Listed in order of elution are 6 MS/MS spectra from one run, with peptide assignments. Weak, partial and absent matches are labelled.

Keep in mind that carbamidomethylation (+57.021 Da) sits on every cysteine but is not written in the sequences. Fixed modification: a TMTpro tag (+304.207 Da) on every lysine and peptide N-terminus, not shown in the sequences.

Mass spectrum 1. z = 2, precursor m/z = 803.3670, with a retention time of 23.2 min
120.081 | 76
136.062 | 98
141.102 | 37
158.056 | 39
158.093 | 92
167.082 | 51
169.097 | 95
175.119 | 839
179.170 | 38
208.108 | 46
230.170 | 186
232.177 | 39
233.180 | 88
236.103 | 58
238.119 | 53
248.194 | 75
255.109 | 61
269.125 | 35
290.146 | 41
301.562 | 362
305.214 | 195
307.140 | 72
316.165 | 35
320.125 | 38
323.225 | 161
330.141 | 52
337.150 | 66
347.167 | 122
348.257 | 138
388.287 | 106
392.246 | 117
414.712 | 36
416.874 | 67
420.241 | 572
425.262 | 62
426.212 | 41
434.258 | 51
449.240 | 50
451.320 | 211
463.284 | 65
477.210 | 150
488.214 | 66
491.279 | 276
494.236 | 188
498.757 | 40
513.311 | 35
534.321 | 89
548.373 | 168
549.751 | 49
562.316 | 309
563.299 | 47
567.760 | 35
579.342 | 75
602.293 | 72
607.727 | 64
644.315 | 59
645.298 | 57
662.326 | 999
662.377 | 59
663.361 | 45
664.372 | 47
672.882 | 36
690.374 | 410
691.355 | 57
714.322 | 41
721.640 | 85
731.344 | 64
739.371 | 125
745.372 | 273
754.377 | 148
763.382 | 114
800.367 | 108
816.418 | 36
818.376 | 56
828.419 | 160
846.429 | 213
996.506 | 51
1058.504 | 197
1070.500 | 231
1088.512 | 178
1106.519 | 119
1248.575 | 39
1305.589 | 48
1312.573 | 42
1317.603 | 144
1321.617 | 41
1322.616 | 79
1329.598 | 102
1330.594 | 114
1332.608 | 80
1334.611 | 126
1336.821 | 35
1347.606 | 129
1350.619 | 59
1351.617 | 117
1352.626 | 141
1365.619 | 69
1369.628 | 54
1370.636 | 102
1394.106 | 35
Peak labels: 175.12 = y1 +R; 290.15 = y2 +D; 347.17 = y3 +G; 494.24 = y4 +F; 662.33 = y6 +PA; 420.24 = b1 +D; 491.28 = b2 +A; 562.32 = b3 +A; 690.37 = b4 +Q; 158.09 = y1-NH3; 330.14 = y3-NH3; 477.21 = y4-NH3; 644.32 = y6-H2O; 645.30 = y6-NH3; 731.34 = y7-H3PO4; 818.38 = y8-H3PO4; 1088.51 = y11-H3PO4; 846.43 = b6-H3PO4; 392.25 = a1; 463.28 = a2; 534.32 = a3; 662.38 = a4; 754.38 = precursor-H3PO4^2; 141.10 = internal PA-CO; 169.10 = internal PA; 316.17 = internal PAF; 320.13 = internal FGD; 488.21 = internal PAFGD; 120.08 = F immonium; 305.21 = tag ion
Match: DAAQSS[+79.9663]PAFGDR
Est. probability: 95%
Mass error: +2.4 ppm; Source protein: Delta-aminolevulinic acid dehydratase (Alad, P10518); Order not fixed by the main ion series: S5-S6, P7-A8

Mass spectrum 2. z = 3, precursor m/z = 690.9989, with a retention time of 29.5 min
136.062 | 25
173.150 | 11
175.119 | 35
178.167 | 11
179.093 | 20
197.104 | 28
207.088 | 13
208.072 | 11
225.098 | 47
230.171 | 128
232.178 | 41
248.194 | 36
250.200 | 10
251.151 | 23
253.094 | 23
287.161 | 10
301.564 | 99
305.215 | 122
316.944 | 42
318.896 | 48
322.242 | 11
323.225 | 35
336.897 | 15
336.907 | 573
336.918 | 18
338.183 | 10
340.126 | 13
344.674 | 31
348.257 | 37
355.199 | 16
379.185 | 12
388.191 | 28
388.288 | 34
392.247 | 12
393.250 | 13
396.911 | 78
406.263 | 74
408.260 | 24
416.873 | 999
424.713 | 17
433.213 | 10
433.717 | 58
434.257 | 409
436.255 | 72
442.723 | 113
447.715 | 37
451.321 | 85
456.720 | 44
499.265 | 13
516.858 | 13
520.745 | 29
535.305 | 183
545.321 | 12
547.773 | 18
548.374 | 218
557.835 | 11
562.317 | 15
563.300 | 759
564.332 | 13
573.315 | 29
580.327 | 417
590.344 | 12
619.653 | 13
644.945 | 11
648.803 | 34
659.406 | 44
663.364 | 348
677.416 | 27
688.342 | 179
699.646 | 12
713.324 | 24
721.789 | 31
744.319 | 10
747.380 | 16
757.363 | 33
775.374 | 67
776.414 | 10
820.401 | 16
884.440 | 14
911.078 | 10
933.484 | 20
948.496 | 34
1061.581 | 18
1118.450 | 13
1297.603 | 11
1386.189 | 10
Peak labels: 451.32 = y1 +K; 548.37 = y2 +P; 677.42 = y3 +E; 436.26 = b1 +M; 573.32 = b2 +H; 287.16 = b2^2; 688.34 = b3 +D; 344.67 = b3^2; 775.37 = b4 +S; 388.19 = b4^2; 456.72 = b5^2 +H; 659.41 = y3-H2O; 948.50 = y6-H3PO4; 1061.58 = y7-H3PO4; 757.36 = b4-H2O; 379.19 = b4-H2O^2; 447.72 = b5-H2O^2; 547.77 = b7-H3PO4^2; 713.32 = b10-H3PO4^2; 408.26 = a1; 545.32 = a2; 747.38 = a4; 305.22 = tag ion
Match: MHDSHLS[+79.9663]SDEPK
Est. probability: 85%
Alternatives: MHDSHLSS[+79.9663]DEPK [10%]
Mass error: +0.5 ppm; Source protein: Excitatory amino acid transporter 2 (Slc1a2, P43006); Order not fixed by the main ion series: L6-D9

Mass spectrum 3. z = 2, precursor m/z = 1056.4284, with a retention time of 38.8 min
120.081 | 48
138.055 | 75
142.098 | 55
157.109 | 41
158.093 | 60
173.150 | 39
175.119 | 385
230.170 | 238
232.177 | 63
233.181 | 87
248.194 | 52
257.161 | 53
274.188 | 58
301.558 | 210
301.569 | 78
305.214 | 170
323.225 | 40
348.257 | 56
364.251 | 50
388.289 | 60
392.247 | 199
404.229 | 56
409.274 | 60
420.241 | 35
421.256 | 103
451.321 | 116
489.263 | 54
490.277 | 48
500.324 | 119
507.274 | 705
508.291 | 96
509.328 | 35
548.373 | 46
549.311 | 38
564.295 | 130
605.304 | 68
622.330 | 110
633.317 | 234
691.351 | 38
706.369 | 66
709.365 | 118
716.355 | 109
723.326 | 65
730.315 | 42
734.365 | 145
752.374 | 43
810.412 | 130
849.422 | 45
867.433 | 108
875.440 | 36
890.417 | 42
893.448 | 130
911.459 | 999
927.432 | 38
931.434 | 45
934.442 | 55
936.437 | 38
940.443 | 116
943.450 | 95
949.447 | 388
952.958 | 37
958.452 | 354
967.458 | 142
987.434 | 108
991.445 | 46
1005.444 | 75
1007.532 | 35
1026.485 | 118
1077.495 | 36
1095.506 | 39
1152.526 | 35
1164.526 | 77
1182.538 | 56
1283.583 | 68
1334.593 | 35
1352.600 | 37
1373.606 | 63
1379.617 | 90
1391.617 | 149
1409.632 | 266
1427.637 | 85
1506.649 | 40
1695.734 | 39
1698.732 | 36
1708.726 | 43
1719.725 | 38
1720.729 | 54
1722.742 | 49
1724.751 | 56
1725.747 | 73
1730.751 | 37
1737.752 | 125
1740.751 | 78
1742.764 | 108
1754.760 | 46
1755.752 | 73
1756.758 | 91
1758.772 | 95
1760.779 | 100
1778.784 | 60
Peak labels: 175.12 = y1 +R; 274.19 = y2 +V; 421.26 = y3 +F; 508.29 = y4 +S; 622.33 = y5 +N; 709.37 = y6 +S; 810.41 = y7 +T; 911.46 = y8 +T; 1026.49 = y9 +D; 392.25 = b1 +S; 507.27 = b2 +D; 564.30 = b3 +G; 157.11 = y1-H2O; 158.09 = y1-NH3; 257.16 = y2-NH3; 404.23 = y3-NH3; 490.28 = y4-H2O; 605.30 = y5-NH3; 691.35 = y6-H2O; 893.45 = y8-H2O; 1095.51 = y10-H3PO4; 1182.54 = y11-H3PO4; 1283.58 = y12-H3PO4; 489.26 = b2-H2O; 633.32 = b4-H3PO4; 734.37 = b5-H3PO4; 364.25 = a1; 120.08 = F immonium; 305.21 = tag ion
Match: SDGS[+79.9663]TSS[+79.9663]DTTSNSFVR
Est. probability: 70%
Alternatives: SDGS[+79.9663]TS[+79.9663]SDTTSNSFVR [20%]

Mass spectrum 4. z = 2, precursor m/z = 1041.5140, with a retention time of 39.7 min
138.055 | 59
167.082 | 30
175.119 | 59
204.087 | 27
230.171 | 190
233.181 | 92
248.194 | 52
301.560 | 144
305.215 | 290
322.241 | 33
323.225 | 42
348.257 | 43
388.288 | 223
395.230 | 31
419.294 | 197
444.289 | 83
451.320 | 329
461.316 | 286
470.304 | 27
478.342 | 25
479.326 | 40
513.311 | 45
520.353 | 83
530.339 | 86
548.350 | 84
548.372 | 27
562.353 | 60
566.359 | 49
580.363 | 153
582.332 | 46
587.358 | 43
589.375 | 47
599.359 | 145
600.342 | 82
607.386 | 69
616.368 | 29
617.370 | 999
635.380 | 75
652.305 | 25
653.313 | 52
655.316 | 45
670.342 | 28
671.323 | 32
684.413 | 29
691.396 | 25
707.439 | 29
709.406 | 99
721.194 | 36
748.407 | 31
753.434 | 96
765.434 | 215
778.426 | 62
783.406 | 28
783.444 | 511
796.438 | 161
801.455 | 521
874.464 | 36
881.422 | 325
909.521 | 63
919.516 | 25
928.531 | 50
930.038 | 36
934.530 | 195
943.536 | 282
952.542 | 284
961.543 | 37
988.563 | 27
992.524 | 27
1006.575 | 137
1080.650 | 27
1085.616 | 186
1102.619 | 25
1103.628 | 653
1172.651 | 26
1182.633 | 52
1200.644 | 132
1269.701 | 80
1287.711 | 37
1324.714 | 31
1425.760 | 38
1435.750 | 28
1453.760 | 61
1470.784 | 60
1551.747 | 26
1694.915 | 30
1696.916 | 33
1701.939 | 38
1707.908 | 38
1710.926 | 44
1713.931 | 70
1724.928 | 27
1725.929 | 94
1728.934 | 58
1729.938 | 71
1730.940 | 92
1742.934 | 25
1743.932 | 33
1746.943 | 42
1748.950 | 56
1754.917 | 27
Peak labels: 451.32 = y1 +K; 580.36 = y2 +E; 709.41 = y3 +E; 796.44 = y4 +S; 909.52 = y5 +L; 1006.58 = y6 +P; 1103.63 = y7 +P; 461.32 = b1 +R; 548.35 = b2 +S; 562.35 = y2-H2O; 691.40 = y3-H2O; 778.43 = y4-H2O; 988.56 = y6-H2O; 1085.62 = y7-H2O; 1172.65 = y8-H3PO4; 1269.70 = y9-H3PO4; 530.34 = b2-H2O; 617.37 = b3-H3PO4; 881.42 = b5-H3PO4; 520.35 = a2; 992.52 = precursor-H3PO4^2; 395.23 = internal PPLS; 653.31 = internal PPLSEE; 305.22 = tag ion
Match: RSS[+79.9663]PS[+79.9663]PPLSEEK
Est. probability: 98%
Mass error: +2.0 ppm; Source protein: Sorting nexin-11 (Snx11, Q91WL6); Order not fixed by the main ion series: S3-S5

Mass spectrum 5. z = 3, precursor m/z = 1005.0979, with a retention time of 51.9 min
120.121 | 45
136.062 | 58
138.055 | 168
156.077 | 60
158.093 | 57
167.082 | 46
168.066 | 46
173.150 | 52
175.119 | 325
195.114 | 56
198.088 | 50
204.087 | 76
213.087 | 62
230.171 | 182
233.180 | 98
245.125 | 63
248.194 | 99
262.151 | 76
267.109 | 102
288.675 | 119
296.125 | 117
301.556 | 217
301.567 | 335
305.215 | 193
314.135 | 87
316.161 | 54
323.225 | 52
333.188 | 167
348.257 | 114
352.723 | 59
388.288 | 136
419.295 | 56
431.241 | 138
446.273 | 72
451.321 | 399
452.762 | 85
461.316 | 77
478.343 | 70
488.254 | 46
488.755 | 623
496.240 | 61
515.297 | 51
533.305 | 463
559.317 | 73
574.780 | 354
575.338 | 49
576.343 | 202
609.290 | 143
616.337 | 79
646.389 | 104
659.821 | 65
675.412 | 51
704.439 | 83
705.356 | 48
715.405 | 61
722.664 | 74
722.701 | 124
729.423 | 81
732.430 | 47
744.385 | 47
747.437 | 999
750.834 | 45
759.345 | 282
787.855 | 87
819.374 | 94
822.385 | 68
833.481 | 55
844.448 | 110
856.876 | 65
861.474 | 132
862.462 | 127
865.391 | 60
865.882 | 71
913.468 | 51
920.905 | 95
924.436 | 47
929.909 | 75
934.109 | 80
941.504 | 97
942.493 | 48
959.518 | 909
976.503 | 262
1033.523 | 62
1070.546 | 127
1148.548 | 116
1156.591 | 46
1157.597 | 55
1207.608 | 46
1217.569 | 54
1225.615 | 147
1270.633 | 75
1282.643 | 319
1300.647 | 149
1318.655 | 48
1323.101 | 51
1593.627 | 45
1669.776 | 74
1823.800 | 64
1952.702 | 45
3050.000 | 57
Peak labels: 175.12 = y1 +R; 262.15 = y2 +S; 333.19 = y3 +A; 446.27 = y4 +I; 533.31 = y5 +S; 646.39 = y6 +I; 747.44 = y7 +T; 862.46 = y8 +D; 959.52 = y9 +P; 461.32 = b1 +R; 576.34 = b2 +D; 288.68 = b2^2; 732.43 = b4 +GV; 861.47 = b5 +E; 431.24 = b5^2; 976.50 = b6 +D; 488.76 = b6^2; 1033.52 = b7 +G; 1148.55 = b8 +D; 574.78 = b8^2; 158.09 = y1-NH3; 245.13 = y2-NH3; 316.16 = y3-NH3; 515.30 = y5-H2O; 729.42 = y7-H2O; 941.50 = y9-H2O; 942.49 = y9-NH3; 1070.55 = y10-NH3; 1156.59 = y11-H3PO4; 1300.65 = y13-H3PO4; 559.32 = b2-NH3; 616.34 = b3-NH3; 715.41 = b4-NH3; 844.45 = b5-NH3; 1217.57 = b9-H3PO4; 609.29 = b9-H3PO4^2; 759.35 = b12-H3PO4^2; 787.86 = b13-H3PO4^2; 704.44 = a4; 833.48 = a5; 213.09 = internal PD; 296.13 = internal PDT-H2O; 314.14 = internal PDT; 305.22 = tag ion; 1157.60 = y11-H3PO4 isotope
Match: RDGVEDGDS[+79.9663]QGDGSS[+79.9663]QPDTISIASR
Est. probability: 80%
Alternatives: RDGVEDGDS[+79.9663]QGDGS[+79.9663]SQPDTISIASR [20%]
Source protein: Kalirin (Kalrn, A2CG49)

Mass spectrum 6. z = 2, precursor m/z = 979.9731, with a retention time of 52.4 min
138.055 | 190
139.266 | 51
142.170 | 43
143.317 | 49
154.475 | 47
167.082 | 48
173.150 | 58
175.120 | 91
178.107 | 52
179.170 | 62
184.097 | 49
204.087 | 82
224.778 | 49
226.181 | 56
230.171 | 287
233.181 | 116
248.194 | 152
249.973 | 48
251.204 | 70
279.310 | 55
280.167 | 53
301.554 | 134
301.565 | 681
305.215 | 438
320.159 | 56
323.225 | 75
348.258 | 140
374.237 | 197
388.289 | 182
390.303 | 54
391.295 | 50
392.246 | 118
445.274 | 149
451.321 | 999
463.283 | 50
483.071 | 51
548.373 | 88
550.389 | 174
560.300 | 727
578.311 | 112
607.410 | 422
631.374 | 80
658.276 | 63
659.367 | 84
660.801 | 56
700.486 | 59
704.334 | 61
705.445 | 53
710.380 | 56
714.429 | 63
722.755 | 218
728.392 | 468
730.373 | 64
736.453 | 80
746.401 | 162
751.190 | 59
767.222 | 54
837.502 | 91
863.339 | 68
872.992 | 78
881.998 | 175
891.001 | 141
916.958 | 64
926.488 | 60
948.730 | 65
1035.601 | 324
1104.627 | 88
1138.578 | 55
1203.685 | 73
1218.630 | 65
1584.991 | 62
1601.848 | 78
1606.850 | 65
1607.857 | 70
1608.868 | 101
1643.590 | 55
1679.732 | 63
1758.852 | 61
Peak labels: 451.32 = y1 +K; 550.39 = y2 +V; 607.41 = y3 +G; 736.45 = y4 +E; 837.50 = y5 +T; 1035.60 = y7 +PT; 658.28 = b3 +S[+79.9663]AD; 1104.63 = y8-H3PO4; 1203.69 = y9-H3PO4; 445.27 = b2-H3PO4; 560.30 = b3-H3PO4; 659.37 = b4-H3PO4; 305.22 = tag ion
Match: S[+79.9663]ADVS[+79.9663]PTTEGVK
Est. probability: 95%
Alternatives: S[+79.9663]ADVSPT[+79.9663]TEGVK [5%]
Mass error: +1.0 ppm; Order not fixed by the main ion series: S1-D3, V4-S5, P6-T7

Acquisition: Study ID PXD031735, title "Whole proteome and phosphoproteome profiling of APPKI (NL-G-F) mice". Sample source (organism): Mus musculus. The sample: material: brain. Peptides were generated by digestion with trypsin. Instrument: Q Exactive HF, HCD.